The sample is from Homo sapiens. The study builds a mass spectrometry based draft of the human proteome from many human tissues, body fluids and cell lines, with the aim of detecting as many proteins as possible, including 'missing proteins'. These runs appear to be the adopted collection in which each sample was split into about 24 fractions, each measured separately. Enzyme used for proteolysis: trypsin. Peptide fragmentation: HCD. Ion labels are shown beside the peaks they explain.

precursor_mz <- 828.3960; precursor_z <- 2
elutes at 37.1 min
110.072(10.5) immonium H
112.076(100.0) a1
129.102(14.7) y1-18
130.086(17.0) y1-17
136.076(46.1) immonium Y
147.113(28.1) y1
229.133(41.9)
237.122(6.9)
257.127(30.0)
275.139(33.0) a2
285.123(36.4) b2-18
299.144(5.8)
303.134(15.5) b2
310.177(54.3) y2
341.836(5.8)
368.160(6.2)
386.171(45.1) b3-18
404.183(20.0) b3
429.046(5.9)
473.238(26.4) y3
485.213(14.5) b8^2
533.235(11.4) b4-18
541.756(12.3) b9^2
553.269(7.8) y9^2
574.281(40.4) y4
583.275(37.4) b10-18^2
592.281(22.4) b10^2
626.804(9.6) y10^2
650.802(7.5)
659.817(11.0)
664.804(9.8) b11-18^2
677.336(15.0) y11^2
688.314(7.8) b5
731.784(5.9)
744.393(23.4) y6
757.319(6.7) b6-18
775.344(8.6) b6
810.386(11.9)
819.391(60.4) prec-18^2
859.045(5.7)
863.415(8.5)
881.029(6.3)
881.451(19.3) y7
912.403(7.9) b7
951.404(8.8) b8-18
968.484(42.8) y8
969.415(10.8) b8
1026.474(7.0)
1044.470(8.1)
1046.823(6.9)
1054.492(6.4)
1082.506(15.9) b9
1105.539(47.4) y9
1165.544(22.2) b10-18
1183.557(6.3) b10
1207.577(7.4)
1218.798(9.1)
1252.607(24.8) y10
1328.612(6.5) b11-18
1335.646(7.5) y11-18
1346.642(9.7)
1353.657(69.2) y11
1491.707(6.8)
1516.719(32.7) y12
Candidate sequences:
  (+42.01)-PYTFHSHGITYYK - 99%
Molecular formula: C80H106N18O21; Precursor mass error: -0.3 ppm; Share of listed intensity explained: 83%; From protein: Ceruloplasmin (CP, P00450); Position in protein: 116-128; Protein's organism: Homo sapiens; Precursor neutral mass: 1654.777 Da; Residues the ladder does not order: none